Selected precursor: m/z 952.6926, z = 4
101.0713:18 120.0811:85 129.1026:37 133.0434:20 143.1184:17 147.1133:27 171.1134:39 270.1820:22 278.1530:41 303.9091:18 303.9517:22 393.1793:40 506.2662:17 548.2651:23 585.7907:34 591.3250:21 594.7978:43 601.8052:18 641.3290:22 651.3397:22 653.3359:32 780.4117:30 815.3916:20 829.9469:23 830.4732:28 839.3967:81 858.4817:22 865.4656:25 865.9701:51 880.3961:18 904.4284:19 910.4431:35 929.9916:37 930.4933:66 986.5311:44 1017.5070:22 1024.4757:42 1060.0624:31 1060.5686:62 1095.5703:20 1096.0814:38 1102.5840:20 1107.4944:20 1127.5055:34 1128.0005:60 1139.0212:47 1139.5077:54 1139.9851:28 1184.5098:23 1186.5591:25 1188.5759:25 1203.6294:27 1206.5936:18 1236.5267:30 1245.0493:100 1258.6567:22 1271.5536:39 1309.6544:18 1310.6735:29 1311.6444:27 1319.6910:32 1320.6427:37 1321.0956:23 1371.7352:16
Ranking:
* VAVPHSPGLC[Carbamidomethyl]TSLPDPVKGTEC[Carbamidomethyl]SFSC[Carbamidomethyl]NAGEFLDMK	very strong, 99%
Elemental formula: C163H255N43O54S4
Share of listed intensity explained: 47%
Backbone bonds with an ion: 17 of 34
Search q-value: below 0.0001
Organism: Mus musculus
Peak labels: 120.08 F immonium; 129.10 y1-H2O; 133.04 C(cam) immonium; 143.12 a2; 147.11 y1; 171.11 b2; 270.18 b3; 278.15 y2; 393.18 y3; 506.27 y4; 591.33 b6; 594.80 b12-H2O 2+; 651.34 b13-H2O 2+; 653.34 y5; 839.40 y7; 858.48 b9; 910.44 y8; 1024.48 y9; 1139.02 y20 2+; 1184.51 y10; 1186.56 b23-H2O 2+; 1188.58 b12-H2O; 1206.59 b12; 1236.53 y22-NH3 2+; 1245.05 y22 2+; 1271.55 y11; 1319.69 b13

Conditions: Species of origin: Mus musculus. Conditions of this sample: genotype: wild type; health: healthy. Digestion protease: trypsin. Recorded with HCD fragmentation (instrument: Q Exactive HF-X).